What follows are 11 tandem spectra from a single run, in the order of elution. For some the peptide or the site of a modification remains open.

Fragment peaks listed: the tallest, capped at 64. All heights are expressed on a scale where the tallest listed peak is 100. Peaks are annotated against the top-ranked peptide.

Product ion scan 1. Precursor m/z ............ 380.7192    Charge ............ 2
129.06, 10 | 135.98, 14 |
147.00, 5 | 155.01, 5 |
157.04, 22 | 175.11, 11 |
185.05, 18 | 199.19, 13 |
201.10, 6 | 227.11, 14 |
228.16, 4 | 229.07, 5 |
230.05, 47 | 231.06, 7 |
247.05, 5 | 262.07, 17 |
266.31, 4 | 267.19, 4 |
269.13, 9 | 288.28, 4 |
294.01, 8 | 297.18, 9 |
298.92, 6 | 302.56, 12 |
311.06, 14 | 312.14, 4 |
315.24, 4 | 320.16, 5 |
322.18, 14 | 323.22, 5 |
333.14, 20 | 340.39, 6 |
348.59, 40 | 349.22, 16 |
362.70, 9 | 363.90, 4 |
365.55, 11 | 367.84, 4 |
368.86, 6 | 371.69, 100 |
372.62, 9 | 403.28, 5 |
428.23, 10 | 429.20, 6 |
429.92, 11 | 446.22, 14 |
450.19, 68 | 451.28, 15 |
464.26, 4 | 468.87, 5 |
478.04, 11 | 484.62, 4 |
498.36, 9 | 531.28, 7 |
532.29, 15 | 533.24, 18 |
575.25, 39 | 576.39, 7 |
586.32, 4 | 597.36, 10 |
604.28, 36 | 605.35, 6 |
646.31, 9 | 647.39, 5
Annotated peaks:
  175.11 y1 +R
  262.07 y2 +S
  333.14 y3 +A
  446.22 y4 +L
  604.28 y6 +SA
  157.04 b2 +GV
  428.23 b5 +SAL
  297.18 b4-H2O
  129.06 a2
  371.69 precursor-H2O(2+)
  605.35 y6 13C
Potential peptides:
  GVSALASR 75%

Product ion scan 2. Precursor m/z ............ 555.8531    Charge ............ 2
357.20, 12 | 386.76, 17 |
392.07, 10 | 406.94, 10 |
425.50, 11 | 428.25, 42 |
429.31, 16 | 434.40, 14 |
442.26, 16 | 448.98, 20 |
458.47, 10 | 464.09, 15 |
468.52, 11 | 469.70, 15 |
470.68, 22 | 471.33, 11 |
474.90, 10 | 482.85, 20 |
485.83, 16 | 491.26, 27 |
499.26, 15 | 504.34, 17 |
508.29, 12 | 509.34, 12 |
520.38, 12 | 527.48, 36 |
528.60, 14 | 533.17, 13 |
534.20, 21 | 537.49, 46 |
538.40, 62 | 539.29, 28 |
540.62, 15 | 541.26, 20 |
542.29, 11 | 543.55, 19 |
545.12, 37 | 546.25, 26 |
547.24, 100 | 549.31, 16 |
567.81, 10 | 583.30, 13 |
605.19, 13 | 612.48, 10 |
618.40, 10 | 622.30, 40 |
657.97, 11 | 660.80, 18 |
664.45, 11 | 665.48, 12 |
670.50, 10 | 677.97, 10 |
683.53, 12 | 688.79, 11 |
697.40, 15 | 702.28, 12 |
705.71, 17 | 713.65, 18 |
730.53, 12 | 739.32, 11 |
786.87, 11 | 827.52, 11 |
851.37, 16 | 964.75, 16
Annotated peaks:
  357.20 y3 +PLK
  406.94 y7(2+)
  697.40 b6
  851.37 b8 +GP
  547.24 precursor-H2O(2+)
Potential peptides:
  VKALREGPLK 65%

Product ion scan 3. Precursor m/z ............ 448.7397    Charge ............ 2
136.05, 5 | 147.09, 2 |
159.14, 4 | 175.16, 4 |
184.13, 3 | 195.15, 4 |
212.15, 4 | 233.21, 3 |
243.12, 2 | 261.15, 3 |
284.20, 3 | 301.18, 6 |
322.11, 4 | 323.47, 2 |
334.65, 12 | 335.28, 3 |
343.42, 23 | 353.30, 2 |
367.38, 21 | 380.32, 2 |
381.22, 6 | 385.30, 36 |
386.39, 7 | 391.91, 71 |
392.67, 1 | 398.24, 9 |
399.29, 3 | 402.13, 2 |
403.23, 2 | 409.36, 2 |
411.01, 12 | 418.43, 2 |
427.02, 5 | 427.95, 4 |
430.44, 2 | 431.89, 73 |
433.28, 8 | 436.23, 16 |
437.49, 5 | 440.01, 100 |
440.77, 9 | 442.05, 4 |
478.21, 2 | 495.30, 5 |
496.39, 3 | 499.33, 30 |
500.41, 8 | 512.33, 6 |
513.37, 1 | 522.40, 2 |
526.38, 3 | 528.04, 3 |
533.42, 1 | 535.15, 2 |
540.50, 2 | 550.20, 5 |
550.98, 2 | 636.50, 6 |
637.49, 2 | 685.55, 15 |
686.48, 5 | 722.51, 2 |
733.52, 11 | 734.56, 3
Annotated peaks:
  175.16 y1 +R
  385.30 y3 +PI
  499.33 y4 +N
  685.55 y5 +W
  343.42 y5(2+)
  391.91 y6(2+) +P
  212.15 b2 +NP
  398.24 b3 +W
  512.33 b4 +N
  722.51 b6 +PI
  367.38 y3-H2O
  195.15 b2-NH3
  380.32 b3-H2O
  381.22 b3-NH3
  495.30 b4-NH3
  184.13 a2
  440.01 precursor-H2O(2+)
  159.14 Imm-W
  386.39 y3 13C
  399.29 b3 13C
  500.41 y4 13C
  513.37 b4 13C
  686.48 y5 13C
Potential peptides:
  NPWNPIR 80%

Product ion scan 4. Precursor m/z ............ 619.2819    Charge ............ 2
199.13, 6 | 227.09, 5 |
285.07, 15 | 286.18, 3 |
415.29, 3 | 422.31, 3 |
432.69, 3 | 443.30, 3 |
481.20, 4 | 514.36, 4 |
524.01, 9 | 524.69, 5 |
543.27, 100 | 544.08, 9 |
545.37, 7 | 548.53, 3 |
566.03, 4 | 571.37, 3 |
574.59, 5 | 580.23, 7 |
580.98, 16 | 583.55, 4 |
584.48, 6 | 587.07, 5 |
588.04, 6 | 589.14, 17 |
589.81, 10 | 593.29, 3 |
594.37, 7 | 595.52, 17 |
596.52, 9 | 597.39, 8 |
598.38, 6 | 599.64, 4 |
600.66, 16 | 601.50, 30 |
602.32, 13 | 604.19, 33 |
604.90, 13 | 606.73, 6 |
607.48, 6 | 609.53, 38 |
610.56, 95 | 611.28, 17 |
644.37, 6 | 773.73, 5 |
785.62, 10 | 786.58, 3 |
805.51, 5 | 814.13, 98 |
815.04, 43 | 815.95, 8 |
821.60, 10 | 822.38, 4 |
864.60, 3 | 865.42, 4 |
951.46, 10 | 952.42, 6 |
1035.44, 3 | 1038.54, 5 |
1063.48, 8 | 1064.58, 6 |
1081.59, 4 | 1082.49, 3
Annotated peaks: no ion series assigned
Potential peptides: none found

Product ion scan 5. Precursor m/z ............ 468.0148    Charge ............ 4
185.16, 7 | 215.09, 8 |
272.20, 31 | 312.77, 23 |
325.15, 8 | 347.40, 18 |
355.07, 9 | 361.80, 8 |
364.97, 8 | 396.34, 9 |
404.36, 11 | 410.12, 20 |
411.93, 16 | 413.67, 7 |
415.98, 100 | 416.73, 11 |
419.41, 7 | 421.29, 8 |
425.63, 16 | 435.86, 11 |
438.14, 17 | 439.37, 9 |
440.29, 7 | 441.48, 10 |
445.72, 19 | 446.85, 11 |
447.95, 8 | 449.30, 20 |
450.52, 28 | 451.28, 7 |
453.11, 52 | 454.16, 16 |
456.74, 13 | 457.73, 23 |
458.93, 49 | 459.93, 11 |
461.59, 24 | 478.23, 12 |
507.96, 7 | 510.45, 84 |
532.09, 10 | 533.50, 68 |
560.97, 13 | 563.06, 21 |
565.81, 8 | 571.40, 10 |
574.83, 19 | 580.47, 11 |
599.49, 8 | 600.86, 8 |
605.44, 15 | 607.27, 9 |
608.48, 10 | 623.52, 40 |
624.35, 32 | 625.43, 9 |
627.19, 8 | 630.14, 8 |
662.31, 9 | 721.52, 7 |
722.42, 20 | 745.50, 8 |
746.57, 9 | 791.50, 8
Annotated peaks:
  453.11 y8(2+)
  510.45 y9(2+) +N
  574.83 y10(2+) +E
  623.52 y11(2+) +P
  415.98 y11(3+)
  325.15 b3 +NPL
  438.14 b4 +L
  721.52 b6 +WP
  421.29 b4-NH3
Potential peptides:
  NPLLWPENVVPTKHPK 90%
Formula: C88H137N23O22; Matched intensity: 30%

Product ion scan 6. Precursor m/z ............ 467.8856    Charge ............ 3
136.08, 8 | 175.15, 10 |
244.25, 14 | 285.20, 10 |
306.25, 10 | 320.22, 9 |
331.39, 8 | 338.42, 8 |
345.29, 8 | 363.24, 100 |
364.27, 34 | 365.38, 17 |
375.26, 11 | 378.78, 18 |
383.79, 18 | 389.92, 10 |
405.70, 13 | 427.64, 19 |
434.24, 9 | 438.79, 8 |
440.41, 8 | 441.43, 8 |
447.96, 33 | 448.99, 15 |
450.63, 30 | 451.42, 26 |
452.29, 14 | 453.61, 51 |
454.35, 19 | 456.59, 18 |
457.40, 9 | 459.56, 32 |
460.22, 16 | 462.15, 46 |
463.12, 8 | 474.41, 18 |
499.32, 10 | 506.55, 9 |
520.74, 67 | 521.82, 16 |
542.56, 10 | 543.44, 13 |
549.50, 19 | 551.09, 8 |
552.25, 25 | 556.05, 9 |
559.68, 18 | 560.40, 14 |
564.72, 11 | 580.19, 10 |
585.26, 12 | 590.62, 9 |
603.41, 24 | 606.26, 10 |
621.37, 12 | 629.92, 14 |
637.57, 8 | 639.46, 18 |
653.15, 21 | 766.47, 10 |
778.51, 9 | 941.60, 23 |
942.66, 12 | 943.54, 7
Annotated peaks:
  175.15 y1 +R
  306.25 y2 +M
  363.24 y3 +G
  621.37 y11(2+)
  459.56 b4
  427.64 b7(2+) +SC(cam)F
  136.08 b2-H2O(2+)
  441.43 b4-H2O
  364.27 y3 13C
Potential peptides:
  C(cam)KGLSC(cam)FSVGMR 90%
Formula: C57H96N18O17S3; Matched intensity: 21%

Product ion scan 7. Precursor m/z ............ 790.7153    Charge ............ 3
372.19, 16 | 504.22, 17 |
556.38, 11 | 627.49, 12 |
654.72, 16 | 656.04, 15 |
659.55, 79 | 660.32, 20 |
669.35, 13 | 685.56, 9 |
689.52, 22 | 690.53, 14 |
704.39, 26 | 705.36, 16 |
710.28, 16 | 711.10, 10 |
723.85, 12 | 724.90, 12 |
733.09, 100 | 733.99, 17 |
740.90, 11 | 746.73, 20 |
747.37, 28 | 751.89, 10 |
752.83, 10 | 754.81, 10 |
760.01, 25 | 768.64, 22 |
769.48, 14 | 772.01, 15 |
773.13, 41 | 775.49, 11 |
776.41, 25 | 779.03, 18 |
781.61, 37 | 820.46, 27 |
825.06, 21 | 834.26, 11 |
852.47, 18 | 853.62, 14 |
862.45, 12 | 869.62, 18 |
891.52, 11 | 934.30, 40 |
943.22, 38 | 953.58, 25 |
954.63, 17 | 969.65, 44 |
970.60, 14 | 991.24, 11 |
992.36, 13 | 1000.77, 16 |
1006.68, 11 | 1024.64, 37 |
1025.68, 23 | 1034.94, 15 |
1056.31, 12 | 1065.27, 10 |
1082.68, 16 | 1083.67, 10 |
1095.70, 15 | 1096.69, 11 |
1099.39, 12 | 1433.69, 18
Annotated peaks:
  504.22 y4
  704.39 y6 +AE
  775.49 y7 +A
  862.45 y8 +S
  991.24 y9 +E
  654.72 b13(2+)
  754.81 b15(2+) +AE
  834.26 b17(2+) +SA
  869.62 b18(2+) +A
  934.30 b19(2+) +E
  969.65 b20(2+) +A
  825.06 b17-H2O(2+)
Potential peptides:
  VNALC(cam)SLHIASAAAESAAEAEER 80%

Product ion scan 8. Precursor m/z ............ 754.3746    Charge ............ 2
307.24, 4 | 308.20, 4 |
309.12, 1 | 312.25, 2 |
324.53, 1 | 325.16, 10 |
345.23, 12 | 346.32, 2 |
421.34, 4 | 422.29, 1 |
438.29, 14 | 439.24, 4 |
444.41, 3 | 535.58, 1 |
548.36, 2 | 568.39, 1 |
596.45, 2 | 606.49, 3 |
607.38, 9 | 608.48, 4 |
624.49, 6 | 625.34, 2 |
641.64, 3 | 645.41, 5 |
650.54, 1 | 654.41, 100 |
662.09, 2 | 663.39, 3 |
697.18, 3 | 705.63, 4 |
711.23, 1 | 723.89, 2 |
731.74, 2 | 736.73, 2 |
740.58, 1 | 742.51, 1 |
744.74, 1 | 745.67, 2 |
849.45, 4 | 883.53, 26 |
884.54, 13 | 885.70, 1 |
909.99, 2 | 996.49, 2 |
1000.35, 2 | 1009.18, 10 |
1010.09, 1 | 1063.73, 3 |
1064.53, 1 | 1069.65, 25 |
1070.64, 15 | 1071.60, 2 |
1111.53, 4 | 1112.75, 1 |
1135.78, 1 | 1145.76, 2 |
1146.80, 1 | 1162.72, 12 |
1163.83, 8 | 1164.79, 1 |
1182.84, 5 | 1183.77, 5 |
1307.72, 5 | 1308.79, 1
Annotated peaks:
  663.39 y5
  849.45 y7 +SV
  996.49 y8 +F
  1111.53 y9 +D
  1307.72 y11 +PV
  654.41 y11(2+)
  1308.79 y11 13C
Potential peptides:
  SIPVDFSVDTNWK 90%
Formula: C69H102N16O22; Matched intensity: 32%

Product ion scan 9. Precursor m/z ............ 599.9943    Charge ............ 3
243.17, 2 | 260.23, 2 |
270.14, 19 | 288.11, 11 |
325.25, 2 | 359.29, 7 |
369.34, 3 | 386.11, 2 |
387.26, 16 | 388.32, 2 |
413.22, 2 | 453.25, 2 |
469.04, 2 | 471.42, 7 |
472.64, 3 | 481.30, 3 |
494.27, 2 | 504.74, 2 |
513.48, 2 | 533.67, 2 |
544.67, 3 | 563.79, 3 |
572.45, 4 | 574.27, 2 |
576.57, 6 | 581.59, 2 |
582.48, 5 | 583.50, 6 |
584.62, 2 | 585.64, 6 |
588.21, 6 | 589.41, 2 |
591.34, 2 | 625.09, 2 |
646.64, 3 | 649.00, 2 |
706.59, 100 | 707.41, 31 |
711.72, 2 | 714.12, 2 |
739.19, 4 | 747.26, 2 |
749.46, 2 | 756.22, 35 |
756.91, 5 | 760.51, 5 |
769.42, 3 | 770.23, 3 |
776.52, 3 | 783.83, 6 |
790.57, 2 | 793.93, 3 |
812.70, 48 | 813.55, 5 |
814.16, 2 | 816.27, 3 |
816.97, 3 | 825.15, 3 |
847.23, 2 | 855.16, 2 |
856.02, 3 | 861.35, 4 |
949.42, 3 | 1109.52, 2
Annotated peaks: no ion series assigned
Potential peptides: no peptide assigned

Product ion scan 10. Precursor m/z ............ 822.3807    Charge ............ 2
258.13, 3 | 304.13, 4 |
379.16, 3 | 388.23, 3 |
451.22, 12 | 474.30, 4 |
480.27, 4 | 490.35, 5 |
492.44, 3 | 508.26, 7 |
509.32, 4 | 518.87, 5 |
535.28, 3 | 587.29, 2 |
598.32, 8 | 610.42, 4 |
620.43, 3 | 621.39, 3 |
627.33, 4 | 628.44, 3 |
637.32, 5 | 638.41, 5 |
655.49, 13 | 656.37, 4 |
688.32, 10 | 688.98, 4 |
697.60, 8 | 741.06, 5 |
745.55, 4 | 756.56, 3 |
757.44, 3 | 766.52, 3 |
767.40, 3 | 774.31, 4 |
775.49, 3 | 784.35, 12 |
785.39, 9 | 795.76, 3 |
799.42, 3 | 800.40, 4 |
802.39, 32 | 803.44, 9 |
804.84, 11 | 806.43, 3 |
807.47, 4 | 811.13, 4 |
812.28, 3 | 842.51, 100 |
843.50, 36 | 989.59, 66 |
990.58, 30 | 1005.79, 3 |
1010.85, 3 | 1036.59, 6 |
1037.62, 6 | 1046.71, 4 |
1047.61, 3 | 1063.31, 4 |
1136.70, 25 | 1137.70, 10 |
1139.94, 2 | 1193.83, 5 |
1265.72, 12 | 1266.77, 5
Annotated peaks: no ion series assigned
Potential peptides: no peptide assigned

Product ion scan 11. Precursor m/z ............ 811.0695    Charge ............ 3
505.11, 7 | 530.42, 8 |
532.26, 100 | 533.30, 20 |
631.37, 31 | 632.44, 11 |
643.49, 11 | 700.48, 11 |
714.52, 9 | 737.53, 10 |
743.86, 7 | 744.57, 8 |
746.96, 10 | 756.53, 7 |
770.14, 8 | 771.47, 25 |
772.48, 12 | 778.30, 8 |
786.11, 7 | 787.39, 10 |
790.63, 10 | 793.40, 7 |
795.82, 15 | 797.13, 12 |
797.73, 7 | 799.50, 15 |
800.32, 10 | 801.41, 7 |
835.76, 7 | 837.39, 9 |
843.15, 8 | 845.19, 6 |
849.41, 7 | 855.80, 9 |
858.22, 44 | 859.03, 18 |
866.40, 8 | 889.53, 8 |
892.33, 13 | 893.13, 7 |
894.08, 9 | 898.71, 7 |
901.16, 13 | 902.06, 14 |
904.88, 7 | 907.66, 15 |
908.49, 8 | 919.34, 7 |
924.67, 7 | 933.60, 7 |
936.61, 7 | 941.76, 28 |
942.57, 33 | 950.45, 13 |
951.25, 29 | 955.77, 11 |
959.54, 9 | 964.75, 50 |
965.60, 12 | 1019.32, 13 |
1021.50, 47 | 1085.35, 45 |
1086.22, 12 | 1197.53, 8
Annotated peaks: no ion series assigned
Potential peptides: unidentified

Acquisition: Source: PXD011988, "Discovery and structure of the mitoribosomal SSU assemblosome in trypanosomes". The sample was prepared from Trypanosoma brucei brucei TREU927. Sample conditions: strain: TREU927; material: affinity-purified mitoribosomal small subunit assembly intermediate. Peptides were produced with trypsin as the protease. The mass spectrometer was LTQ Orbitrap Elite. Fragments were measured at unit resolution, so match them within 0.5 m/z.